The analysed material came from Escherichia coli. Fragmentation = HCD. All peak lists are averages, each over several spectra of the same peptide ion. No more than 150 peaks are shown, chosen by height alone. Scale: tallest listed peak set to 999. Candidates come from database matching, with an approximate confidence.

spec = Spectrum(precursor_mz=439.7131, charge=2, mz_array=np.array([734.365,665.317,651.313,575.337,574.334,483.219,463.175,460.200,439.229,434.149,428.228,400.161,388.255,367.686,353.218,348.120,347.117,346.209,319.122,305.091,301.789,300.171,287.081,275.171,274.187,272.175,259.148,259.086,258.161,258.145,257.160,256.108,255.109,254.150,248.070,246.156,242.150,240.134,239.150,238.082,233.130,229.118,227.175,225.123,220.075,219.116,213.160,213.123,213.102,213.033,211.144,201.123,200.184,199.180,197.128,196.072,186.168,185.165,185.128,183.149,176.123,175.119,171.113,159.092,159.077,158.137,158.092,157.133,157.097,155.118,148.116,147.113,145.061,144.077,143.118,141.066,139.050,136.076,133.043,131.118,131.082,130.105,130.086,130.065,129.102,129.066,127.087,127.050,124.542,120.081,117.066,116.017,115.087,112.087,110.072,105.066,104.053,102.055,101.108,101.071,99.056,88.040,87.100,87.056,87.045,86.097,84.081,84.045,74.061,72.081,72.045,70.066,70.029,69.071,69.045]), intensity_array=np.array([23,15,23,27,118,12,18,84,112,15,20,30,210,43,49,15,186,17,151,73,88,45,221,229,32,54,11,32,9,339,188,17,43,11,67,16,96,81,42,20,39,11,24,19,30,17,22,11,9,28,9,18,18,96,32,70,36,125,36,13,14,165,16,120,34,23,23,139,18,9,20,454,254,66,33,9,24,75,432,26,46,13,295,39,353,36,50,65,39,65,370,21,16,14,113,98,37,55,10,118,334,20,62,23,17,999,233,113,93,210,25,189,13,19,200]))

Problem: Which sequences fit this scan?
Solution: GSC[Carbamidomethyl]WLQK
How sure: almost certain

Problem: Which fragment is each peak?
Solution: 84.045 (immonium Q-NH3), 84.081 (immonium K-NH3), 86.097 (immonium L/I), 87.100 (immonium L/I isotope), 101.071 (immonium Q), 101.108 (immonium K), 117.066 (a2), 127.050 (b2-H2O), 129.102 (y1-H2O), 130.086 (y1-NH3), 130.105 (y1-H2O isotope), 133.043 (immonium C(cam)), 145.061 (b2), 147.113 (y1), 148.116 (y1 isotope), 159.092 (immonium W), 220.075 (int. SC[Carbamidomethyl]-CO), 242.150 (int. LQ), 248.070 (int. SC[Carbamidomethyl]), 257.160 (y2-H2O), 258.145 (y2-NH3), 258.161 (y2-H2O isotope), 259.148 (y2-NH3 isotope), 272.175 (int. WL-CO), 275.171 (y2), 287.081 (b3-H2O), 300.171 (int. WL), 305.091 (b3), 319.122 (int. C[Carbamidomethyl]W-CO), 347.117 (int. C[Carbamidomethyl]W), 348.120 (int. C[Carbamidomethyl]W isotope), 367.686 (y5++), 388.255 (y3), 428.228 (int. WLQ), 434.149 (int. SC[Carbamidomethyl]W), 460.200 (int. C[Carbamidomethyl]WL), 574.334 (y4), 575.337 (y4 isotope), 734.365 (y5)